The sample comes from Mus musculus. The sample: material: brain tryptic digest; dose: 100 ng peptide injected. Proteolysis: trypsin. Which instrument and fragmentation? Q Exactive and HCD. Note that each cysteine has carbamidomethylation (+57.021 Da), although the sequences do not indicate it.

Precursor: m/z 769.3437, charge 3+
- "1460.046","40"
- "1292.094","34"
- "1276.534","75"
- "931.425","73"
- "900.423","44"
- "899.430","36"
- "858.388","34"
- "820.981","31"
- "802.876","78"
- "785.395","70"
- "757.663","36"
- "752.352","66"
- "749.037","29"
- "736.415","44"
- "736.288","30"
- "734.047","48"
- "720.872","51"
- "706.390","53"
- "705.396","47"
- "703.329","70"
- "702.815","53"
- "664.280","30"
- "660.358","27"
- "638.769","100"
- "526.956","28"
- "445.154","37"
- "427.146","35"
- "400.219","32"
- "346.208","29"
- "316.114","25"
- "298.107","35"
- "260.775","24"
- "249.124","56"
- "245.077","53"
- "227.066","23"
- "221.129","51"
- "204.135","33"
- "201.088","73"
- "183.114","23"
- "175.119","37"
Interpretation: EDAEEQTVKPGPEEAM(ox)SEEGK
Estimated confidence: 0.90
Chemical formula: C93H148N24O42S
Precursor mass error: +8.2 ppm
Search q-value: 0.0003
Protein match: Microtubule-associated protein 1A (Map1a, Q9QYR6)
Protein's organism: Mus musculus
Neutral mass: 2305.009 Da
Residues the ladder does not order: E1-D2, E5-Q6, P10-E19, G20-K21
Identified fragments: int AE (201.088), y2 (204.135), b2-H2O (227.066), b2 (245.077), b3-H2O (298.107), b3 (316.114), b4-H2O (427.146), b4 (445.154), y12^2 (638.769), y13^2 (702.815), y7-CH4SO (703.329), y14^2 (752.352), y15^2 (802.876), y16-NH3^2 (858.388), y17-CH4SO^2 (899.430), y17^2 (931.425), y12 (1276.534)